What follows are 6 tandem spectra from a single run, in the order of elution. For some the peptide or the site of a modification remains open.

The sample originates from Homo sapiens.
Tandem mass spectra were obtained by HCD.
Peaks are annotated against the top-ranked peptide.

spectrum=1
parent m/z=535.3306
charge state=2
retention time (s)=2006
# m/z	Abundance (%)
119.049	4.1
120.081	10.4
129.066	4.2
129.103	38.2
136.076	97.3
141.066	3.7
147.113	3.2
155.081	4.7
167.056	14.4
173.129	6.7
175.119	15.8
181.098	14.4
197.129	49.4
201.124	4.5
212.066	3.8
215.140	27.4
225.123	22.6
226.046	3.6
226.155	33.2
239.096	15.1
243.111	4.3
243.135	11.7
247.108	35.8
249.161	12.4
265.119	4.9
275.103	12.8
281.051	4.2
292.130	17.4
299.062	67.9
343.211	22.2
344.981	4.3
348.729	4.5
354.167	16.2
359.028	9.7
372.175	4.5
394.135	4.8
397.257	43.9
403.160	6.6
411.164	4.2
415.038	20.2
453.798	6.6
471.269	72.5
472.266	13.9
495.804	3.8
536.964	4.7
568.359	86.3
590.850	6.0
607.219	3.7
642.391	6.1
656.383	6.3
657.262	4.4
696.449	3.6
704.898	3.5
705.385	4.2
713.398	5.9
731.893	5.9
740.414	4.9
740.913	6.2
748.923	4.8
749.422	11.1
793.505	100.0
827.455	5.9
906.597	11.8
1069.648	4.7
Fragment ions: {"793.505": "y7", "136.076": "imm. Y", "568.359": "y5", "397.257": "y7^2", "343.211": "y3", "175.119": "y1", "249.161": "a2", "906.597": "y8", "453.798": "y8^2", "1069.648": "prec", "348.729": "y6^2", "696.449": "y6"}
First choice: YIPKPKPAR - 99%
Mods: none; Cleavages seen: 6 of 8; Species: Homo sapiens; Neutral mass: 1068.647 Da

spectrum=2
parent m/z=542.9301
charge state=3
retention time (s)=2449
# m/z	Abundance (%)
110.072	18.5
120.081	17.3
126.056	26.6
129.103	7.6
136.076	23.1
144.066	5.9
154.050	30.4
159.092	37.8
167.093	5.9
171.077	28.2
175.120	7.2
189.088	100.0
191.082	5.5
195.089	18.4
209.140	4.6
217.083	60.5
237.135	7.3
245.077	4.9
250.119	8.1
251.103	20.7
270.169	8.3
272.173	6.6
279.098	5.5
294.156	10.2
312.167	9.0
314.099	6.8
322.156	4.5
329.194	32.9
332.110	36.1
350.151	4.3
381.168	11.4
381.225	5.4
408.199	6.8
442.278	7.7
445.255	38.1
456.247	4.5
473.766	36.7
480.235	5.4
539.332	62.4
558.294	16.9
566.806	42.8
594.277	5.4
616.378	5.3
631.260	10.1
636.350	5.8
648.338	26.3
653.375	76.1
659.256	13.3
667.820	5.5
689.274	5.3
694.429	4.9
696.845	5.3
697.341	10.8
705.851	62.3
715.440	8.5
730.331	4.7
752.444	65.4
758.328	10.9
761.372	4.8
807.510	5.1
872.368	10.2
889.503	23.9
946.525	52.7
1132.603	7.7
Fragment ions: {"189.088": "a2", "653.375": "y6", "752.444": "y7", "539.332": "y5", "705.851": "y12^2", "217.083": "b2", "946.525": "y9", "566.806": "y10^2", "445.255": "y8^2", "159.092": "imm. W", "473.766": "y9^2", "332.110": "b3", "329.194": "y3", "648.338": "y11^2", "889.503": "y8", "136.076": "imm. Y", "251.103": "int(DY-28)", "110.072": "imm. H", "195.089": "int(GH)", "558.294": "y10-17^2", "381.168": "int(WGH)", "697.341": "y12-17^2", "294.156": "int(GHV)", "312.167": "y3-17", "270.169": "y5^2", "442.278": "y4", "1132.603": "y10", "237.135": "int(HV)", "175.120": "y1", "314.099": "b3-18", "408.199": "int(GHVN)", "272.173": "y2", "167.093": "int(GH-28)", "636.350": "y6-17", "279.098": "int(DY)", "480.235": "int(WGHV)", "696.845": "y12-18^2", "245.077": "int(ED)", "761.372": "y13-18^2", "209.140": "int(HV-28)", "322.156": "int(YW-28)", "350.151": "int(YW)"}
First choice: SEDYWGHVNPIGPR - 99%
Mods: none; Cleavages seen: 12 of 13; Species: Homo sapiens; Neutral mass: 1625.768 Da

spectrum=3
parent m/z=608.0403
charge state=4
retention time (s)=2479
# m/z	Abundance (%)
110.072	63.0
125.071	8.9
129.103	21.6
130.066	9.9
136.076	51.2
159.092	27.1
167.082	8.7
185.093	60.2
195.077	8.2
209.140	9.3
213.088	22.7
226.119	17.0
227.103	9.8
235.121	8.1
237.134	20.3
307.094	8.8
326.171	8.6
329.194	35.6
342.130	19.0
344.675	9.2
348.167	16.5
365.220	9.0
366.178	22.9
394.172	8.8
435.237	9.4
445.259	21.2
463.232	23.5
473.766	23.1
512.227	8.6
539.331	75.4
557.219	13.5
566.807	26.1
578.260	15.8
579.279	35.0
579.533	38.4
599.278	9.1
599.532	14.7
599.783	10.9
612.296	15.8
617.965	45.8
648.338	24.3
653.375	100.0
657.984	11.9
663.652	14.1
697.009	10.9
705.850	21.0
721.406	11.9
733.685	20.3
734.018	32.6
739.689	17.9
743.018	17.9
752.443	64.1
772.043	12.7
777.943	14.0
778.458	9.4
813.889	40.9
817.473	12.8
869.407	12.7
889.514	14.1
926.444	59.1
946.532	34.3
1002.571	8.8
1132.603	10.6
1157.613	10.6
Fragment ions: {"653.375": "y6", "539.331": "y5", "752.443": "y7", "110.072": "imm. H", "185.093": "a2", "926.444": "y16^2", "136.076": "imm. Y", "617.965": "y16^3", "813.889": "y14^2", "579.533": "y20^4 isotope", "329.194": "y3", "579.279": "y20^4", "946.532": "y9", "159.092": "imm. W", "566.807": "y10^2", "648.338": "y11^2", "463.232": "int(PEVH)", "473.766": "y9^2", "366.178": "int(EVH)", "213.088": "b2", "445.259": "y8^2", "705.850": "y12^2", "237.134": "int(VH)", "342.130": "b3", "739.689": "y19^3", "226.119": "int(PQ)", "348.167": "int(EVH-18)", "578.260": "b5", "663.652": "y17^3", "557.219": "int(PQSED)", "772.043": "y20^3", "869.407": "y15-17^2", "1132.603": "y10", "227.103": "int(PE)", "209.140": "int(VH-28)", "365.220": "int(PIGP)", "326.171": "int(PEV)", "195.077": "b2-18", "235.121": "int(HP)"}
First choice: DPEVHPQSEDYWGHVNPIGPR - 99%
Mods: none; Cleavages seen: 15 of 20; Species: Homo sapiens; Neutral mass: 2428.132 Da

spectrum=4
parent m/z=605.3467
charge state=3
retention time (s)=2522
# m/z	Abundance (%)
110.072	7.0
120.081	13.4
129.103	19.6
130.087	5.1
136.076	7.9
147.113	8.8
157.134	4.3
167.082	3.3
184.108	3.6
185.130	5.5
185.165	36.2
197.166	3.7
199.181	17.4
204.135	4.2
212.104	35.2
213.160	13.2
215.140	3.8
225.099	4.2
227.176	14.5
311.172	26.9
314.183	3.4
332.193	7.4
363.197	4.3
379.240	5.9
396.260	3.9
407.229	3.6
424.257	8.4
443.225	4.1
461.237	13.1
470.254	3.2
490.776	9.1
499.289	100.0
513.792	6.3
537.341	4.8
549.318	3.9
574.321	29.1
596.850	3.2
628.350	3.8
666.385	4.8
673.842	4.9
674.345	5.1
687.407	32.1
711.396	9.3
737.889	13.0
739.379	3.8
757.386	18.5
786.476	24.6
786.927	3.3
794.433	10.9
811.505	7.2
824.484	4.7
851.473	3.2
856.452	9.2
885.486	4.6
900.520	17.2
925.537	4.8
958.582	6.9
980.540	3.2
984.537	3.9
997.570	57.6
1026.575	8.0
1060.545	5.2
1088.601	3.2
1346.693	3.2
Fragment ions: {"499.289": "y9^2", "997.570": "y9", "185.165": "int(IV-28)", "212.104": "int(PN)", "687.407": "y6", "574.321": "y5", "311.172": "int(VPN)", "786.476": "y7", "129.103": "y1-18", "199.181": "int(LL-28)", "900.520": "y8", "227.176": "int(LL)", "213.160": "int(IV)", "461.237": "y4", "490.776": "y9-17^2", "147.113": "y1", "424.257": "int(IVPN)", "136.076": "imm. Y", "332.193": "y3", "130.087": "y1-17", "666.385": "int(PNVLLE)", "537.341": "int(PNVLL)", "204.135": "y2", "443.225": "y4-18", "184.108": "int(PN-28)", "314.183": "y3-18", "596.850": "y11-17^2", "980.540": "y9-17"}
First choice: AQ[+0.9840]LYKIVPNVLLEQGK - 65% / AQLYKIVPNVLLEQGK selected as M+1 - 20%
Deamidation and a 13C precursor both add about 1 Da.
Species: Homo sapiens; Neutral mass: 1813.018 Da

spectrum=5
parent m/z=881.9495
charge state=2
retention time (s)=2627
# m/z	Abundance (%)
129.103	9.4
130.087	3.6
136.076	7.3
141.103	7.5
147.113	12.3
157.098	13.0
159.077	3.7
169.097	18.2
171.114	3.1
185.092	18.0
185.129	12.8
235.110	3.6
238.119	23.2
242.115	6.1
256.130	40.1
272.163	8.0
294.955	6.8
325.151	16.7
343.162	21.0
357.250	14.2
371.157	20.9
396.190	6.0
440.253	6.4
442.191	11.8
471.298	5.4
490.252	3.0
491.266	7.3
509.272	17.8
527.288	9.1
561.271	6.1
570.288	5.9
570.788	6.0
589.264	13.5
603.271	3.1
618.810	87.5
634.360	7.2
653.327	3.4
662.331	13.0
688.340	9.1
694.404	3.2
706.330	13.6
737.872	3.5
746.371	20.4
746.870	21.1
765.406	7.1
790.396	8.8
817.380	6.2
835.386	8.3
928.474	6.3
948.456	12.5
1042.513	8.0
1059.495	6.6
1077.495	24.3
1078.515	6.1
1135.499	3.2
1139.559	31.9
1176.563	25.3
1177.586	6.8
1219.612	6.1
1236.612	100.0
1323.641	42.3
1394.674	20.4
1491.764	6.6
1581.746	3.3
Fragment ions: {"1236.612": "y10", "618.810": "y10^2", "1323.641": "y11", "256.130": "int(ASP)", "1139.559": "y9", "238.119": "int(ASP-18)", "746.870": "y13^2 isotope", "343.162": "int(SPAS)", "1394.674": "y12", "746.371": "y13^2", "169.097": "int(PA)", "185.092": "int(SP)", "509.272": "b6-18", "357.250": "y3", "157.098": "int(SP-28)", "662.331": "y11^2", "185.129": "b2", "147.113": "y1", "129.103": "y1-18", "527.288": "b6", "272.163": "b3", "1042.513": "y8", "141.103": "int(PA-28)", "136.076": "imm. Y", "634.360": "y5", "765.406": "y6", "1491.764": "y13", "440.253": "b5", "928.474": "y7", "1219.612": "y10-17", "570.788": "y9^2 isotope", "396.190": "int(SPPN)", "570.288": "y9^2", "471.298": "y4", "159.077": "int(AS)", "130.087": "y1-17", "737.872": "y13-17^2", "653.327": "y11-18^2"}
First choice: LASPASPPNYMYNPIK - 99%
Mods: none; Cleavages seen: 13 of 15; Species: Homo sapiens; Neutral mass: 1761.884 Da

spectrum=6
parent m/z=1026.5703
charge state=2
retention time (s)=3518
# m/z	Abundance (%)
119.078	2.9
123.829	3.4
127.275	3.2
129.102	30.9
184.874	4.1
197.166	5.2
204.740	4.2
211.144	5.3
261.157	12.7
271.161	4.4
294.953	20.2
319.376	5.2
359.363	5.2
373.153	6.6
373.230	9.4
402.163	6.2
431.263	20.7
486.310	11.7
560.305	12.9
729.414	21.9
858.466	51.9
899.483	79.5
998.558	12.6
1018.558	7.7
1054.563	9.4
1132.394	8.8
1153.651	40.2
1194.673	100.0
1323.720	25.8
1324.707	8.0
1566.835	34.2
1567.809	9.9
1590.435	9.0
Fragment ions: {"1194.673": "y11", "899.483": "y8", "858.466": "b7", "1153.651": "b10", "1566.835": "y14", "129.102": "y1-18", "1323.720": "y12", "729.414": "b6", "431.263": "y4", "560.305": "y5", "261.157": "y2", "998.558": "y9", "486.310": "b4", "1054.563": "b9", "373.230": "b3", "373.153": "int(GWE)", "211.144": "int(PL)"}
First choice: KLMLGWEPVVPLEEGLNK - 99%
Mods: none; Cleavages seen: 9 of 17; Species: Homo sapiens; Neutral mass: 2051.126 Da